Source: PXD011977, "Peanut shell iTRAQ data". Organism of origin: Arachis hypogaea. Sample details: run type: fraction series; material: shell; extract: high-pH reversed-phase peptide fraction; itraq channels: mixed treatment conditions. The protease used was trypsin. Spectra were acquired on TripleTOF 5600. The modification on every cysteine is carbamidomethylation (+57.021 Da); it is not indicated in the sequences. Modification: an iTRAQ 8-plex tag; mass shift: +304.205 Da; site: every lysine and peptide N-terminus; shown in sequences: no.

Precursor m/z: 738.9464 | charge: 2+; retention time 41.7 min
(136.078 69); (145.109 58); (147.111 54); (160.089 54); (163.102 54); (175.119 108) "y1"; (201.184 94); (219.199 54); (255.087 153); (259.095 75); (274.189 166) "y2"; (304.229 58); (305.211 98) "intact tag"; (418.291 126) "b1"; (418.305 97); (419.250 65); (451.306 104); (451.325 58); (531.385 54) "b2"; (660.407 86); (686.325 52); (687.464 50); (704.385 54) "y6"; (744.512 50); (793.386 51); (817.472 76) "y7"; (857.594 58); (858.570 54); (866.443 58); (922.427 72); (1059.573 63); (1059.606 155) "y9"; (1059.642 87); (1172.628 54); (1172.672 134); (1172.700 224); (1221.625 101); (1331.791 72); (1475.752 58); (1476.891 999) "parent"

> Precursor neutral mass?
Neutral mass: 1475.878 Da; formula: (m/z − 1.00728) × 2.

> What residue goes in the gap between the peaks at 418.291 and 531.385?
For a gap of 113.094, the match is leucine or isoleucine (L/I), with residue mass 113.084.

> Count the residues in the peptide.
A total of 10 residues.

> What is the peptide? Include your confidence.
LLELSITEVR
Confidence: 0.99